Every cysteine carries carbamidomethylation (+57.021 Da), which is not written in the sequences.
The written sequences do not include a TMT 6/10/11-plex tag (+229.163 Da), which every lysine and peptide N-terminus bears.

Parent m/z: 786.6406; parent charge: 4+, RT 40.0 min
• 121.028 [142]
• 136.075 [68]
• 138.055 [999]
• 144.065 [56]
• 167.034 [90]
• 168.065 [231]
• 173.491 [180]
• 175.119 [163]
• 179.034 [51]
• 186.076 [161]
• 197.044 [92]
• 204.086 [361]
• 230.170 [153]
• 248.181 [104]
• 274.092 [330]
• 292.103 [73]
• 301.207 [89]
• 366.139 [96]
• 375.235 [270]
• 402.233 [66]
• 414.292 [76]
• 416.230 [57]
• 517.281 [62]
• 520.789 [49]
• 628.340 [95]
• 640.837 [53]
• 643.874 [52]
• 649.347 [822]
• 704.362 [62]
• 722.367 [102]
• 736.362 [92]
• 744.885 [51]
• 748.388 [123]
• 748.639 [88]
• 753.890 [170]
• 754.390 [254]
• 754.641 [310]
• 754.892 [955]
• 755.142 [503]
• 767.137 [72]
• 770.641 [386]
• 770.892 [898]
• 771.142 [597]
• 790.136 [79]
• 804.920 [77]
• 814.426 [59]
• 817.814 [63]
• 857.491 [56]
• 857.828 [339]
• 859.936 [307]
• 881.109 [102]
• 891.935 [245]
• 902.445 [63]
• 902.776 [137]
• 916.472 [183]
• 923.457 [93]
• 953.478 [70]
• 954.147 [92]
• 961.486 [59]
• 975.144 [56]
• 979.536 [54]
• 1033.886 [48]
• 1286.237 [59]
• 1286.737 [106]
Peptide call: ASEASRPM[Oxidation]M[Oxidation]AQNPVDAPGRPEVTDVTR (confidence 90%)
Calculated monoisotopic mass: 3142.5338 Da; Precursor mass error: -0.2 ppm; Backbone bonds with an ion: 9 of 26; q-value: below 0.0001
What each peak is: y(1) = 175.119; whole tag = 230.170; b(1) = 301.207; y(3) = 375.235; b(6)^2 = 416.230; b(3) = 517.281; y(12)-NH3^2 = 640.837; y(12)^2 = 649.347; parent-CH4SO^4 = 770.641; parent-CH4SO^4 13C = 770.892; parent-CH4SO^4 13C2 = 771.142; y(15)^2 = 804.920; b(6)-NH3 = 814.426; y(8) = 916.472; y(18)^2 = 961.486

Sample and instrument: In terms of species, the sample is from Sus scrofa domesticus. Sample conditions: strain: Large White; material: myocardial tissue. Enzyme used for proteolysis: trypsin. Acquisition details: instrument Orbitrap Fusion, fragmentation HCD.